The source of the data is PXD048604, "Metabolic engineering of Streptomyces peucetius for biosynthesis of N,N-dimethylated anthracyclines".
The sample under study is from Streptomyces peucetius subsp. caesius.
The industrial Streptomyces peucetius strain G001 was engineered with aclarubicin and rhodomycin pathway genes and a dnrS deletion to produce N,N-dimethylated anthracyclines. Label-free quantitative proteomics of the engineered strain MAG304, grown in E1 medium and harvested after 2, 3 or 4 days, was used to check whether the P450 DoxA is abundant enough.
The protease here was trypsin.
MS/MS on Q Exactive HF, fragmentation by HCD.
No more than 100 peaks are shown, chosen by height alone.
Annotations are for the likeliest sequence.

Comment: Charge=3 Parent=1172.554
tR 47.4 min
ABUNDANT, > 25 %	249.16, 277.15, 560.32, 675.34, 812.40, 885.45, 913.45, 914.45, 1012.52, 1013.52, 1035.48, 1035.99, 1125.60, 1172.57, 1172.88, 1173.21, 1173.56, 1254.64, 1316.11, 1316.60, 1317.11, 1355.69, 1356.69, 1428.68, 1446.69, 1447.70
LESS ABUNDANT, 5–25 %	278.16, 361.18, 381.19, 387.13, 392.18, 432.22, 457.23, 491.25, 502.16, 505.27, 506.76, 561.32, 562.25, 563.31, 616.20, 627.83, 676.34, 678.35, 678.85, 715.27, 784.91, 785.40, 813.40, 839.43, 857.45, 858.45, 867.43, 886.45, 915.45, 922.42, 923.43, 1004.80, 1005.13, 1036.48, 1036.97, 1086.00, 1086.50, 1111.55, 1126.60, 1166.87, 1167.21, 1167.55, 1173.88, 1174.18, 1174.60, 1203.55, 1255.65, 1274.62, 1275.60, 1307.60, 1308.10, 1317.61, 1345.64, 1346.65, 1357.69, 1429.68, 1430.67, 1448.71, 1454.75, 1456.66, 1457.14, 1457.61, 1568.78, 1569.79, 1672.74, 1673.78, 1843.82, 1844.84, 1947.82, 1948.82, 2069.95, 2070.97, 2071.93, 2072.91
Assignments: y3 +GER (361.18), y4 +A (432.22), y5 +K (560.32), y6 +D (675.34), y7 +H (812.40), y8 +T (913.45), y8^2 (457.23), y9 +V (1012.52), y9^2 (506.76), y10 +L (1125.60), y11 +E (1254.64), y11^2 (627.83), y12 +T (1355.69), y12^2 (678.35), y13 +V (1454.75), y14^2 +N (784.91), y18 (2069.95), y18^2 (1035.48), y19^2 +T (1086.00), y23^2 (1316.11), y26^2 +GSH (1456.66), b2 +LY (277.15), b4 +LD (505.27), b8 (885.45), b10 +PE (1111.55), b11 +Y (1274.62), b12 +A (1345.64), b13 +T (1446.69), b8-18 (867.43), b13-18 (1428.68), a2 (249.16), a8 (857.45), parent-17^3 (1166.87), internal-HDK (381.19), internal-PEC(cam) (387.13), internal-YLD (392.18), internal-YLDV (491.25), internal-PEC(cam)D (502.16), internal-PEYAT (562.25), internal-PEC(cam)DN (616.20), b2 iso1 (278.16), y5 iso1 (561.32), y6 iso1 (676.34), y12^2 iso1 (678.85), y14^2 iso1 (785.40), y7 iso1 (813.40), a8 iso1 (858.45), b8 iso1 (886.45), y8 iso1 (914.45), y8 iso2 (915.45), y9 iso1 (1013.52), y18^2 iso1 (1035.99), y18^2 iso2 (1036.48), y19^2 iso1 (1086.50), y10 iso1 (1126.60), parent-17^3 iso1 (1167.21), parent-17^3 iso2 (1167.55), y11 iso1 (1255.65), y23^2 iso1 (1316.60), y23^2 iso2 (1317.11), y23^2 iso3 (1317.61), b12 iso1 (1346.65), y12 iso1 (1356.69), y12 iso2 (1357.69), b13-18 iso1 (1429.68), b13 iso1 (1447.70), b13 iso2 (1448.71), y18 iso1 (2070.97)
Shortlist: {"LYLDVGSHPEYATPEC(cam)DNVTELVTHDKAGER": 0.99}
Modified residues: carbamidomethylation on C16; Chemical formula: C151H231N41O54S; Theoretical neutral mass: 3514.6311 Da; Cleavages seen: 20 of 30; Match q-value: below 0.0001; Protein's organism: Streptomyces peucetius; Precursor neutral mass: 3514.640 Da; Residues the ladder does not order: L1-Y2, L3-D4, G6-H8, P9-E10, P14-D17, G29-R31